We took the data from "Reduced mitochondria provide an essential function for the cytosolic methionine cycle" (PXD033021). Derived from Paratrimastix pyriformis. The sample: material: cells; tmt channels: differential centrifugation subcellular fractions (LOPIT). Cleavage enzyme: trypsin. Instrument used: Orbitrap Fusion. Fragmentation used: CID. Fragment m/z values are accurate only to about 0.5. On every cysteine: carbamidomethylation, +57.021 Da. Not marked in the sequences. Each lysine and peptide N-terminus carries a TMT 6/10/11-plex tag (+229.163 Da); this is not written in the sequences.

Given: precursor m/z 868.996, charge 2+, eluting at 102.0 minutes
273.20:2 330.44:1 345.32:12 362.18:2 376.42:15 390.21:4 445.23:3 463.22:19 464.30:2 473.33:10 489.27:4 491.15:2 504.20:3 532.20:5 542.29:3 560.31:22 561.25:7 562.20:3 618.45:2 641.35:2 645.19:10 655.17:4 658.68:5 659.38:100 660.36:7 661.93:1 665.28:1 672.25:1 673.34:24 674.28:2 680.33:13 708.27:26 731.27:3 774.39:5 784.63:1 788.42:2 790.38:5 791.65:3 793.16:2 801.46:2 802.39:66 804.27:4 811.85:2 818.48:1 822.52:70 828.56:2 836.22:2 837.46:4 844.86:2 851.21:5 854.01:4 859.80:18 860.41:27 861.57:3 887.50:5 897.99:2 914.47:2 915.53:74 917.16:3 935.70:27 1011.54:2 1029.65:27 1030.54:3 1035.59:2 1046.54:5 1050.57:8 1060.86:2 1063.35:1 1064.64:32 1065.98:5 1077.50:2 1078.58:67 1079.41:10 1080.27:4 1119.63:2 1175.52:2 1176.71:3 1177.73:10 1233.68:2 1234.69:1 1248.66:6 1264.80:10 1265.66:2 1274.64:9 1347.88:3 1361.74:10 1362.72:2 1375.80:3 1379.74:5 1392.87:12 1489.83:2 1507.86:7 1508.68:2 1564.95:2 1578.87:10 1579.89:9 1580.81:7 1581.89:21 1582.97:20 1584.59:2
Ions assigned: b1 at 345.32 | y1 at 376.42 | y2 at 463.22 | y2 M+1 at 464.30 | b2 at 473.33 | b3-18 at 542.29 | b3 at 560.31 | b3 M+1 at 561.25 | y4 at 659.38 | y4 M+1 at 660.36 | b4 at 673.34 | b4 M+1 at 674.28 | b5 at 802.39 | y5 at 822.52 | precursor-18^2 at 859.80 | a6 at 887.50 | b6 at 915.53 | y6 at 935.70 | y7-18 at 1046.54 | a7 at 1050.57 | y7 at 1064.64 | b7 at 1078.58 | b7 M+1 at 1079.41 | y8 at 1177.73 | y9 at 1264.80 | y9 M+1 at 1265.66 | b9 at 1274.64 | b10 at 1361.74 | b10 M+1 at 1362.72 | y10-17 at 1375.80 | y10 at 1392.87
Shortlist:
* DQSIEIYPVSK, secure, 99%
Mods: only the fixed ones
Explained intensity: 66%
Cleavages seen: 9 of 10
Source protein: PH domain-containing protein (PAPYR_4931, A0ABQ8UIS6)
Residues the ladder does not order: P8-V9